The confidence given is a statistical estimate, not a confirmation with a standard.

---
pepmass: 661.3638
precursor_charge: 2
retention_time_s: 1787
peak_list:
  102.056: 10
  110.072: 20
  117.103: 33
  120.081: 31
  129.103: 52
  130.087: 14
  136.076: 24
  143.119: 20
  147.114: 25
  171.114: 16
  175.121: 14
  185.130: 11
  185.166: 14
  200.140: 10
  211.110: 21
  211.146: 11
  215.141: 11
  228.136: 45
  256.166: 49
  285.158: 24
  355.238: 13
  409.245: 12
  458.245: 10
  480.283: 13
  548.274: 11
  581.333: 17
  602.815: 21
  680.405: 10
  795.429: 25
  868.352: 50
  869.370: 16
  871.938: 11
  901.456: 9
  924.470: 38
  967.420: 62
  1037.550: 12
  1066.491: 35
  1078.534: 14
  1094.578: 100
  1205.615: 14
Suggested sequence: VQGLEDVTAYVK, 0.90
Modifications: none; Formula: C59H96N14O20; Calculated mass: 1320.6925 Da; Error: +15.5 ppm; Intensity explained: 55%; Bonds covered: 9 of 11; Protein: Transcription-repair-coupling factor (mfd, A0A4P6HK71)
Ions assigned: {"102.056": "immonium E", "129.103": "y1-H2O", "130.087": "y1-NH3", "136.076": "immonium Y", "143.119": "GL-CO internal", "147.114": "y1", "171.114": "GL internal", "200.140": "a2", "211.110": "b2-NH3", "228.136": "b2", "285.158": "b3", "409.245": "y3", "480.283": "y4", "581.333": "y5", "602.815": "y11-H2O++", "680.405": "y6", "795.429": "y7", "924.470": "y8", "1037.550": "y9", "1094.578": "y10", "1205.615": "y11-NH3"}

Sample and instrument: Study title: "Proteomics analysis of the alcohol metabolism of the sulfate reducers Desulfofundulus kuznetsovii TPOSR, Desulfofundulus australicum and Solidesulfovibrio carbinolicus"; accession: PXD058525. The sample: material: cells; genotype: wild type; treatment: electron donor: methanol; dose: 20 mM; medium: sulfate basal medium with cobalt and vitamin B12; time: mid-exponential phase. The protease here was trypsin. Instrument and fragmentation method: Orbitrap Exploris 480, HCD.